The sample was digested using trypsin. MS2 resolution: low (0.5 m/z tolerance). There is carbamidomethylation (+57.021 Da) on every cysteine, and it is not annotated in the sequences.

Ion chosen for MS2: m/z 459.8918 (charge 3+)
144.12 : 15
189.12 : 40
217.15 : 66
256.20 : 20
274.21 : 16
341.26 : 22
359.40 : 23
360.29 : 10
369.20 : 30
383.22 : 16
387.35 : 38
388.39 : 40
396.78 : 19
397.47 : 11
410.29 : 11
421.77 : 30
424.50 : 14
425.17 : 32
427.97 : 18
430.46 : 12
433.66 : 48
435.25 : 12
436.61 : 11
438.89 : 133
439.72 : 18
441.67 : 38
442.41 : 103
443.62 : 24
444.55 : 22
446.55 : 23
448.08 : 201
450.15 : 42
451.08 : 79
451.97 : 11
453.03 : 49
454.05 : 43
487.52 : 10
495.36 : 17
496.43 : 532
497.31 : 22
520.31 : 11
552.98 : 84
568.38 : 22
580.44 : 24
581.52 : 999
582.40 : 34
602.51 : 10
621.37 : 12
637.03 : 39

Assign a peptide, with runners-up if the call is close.
DTGLSENEQTKR
P(correct): 99%

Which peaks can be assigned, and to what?
581.52	y10++
496.43	y8++
552.98	y9++
217.15	b2+
388.39	y6++
189.12	a2+

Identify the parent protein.
Secreted protein (A0A8W8JE74), residues 115 to 126; it is shared, with other genes numbering 2.